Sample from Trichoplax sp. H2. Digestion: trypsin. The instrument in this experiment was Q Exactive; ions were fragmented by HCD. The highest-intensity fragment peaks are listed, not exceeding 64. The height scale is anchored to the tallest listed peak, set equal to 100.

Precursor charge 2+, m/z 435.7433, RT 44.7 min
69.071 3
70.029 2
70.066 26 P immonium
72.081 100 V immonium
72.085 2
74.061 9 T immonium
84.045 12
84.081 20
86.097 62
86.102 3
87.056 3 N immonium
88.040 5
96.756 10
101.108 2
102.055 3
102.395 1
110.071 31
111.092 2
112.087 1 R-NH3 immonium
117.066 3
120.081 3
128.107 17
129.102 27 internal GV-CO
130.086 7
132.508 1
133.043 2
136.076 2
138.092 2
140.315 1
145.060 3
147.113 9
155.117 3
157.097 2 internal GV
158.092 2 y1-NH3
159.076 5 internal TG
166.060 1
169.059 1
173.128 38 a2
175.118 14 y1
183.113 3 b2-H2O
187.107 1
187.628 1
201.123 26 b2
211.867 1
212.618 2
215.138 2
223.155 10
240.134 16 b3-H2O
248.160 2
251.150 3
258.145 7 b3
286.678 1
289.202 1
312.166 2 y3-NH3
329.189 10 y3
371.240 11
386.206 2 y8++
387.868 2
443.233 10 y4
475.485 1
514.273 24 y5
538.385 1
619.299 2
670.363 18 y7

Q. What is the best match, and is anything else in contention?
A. VTGVANPGR - 0.99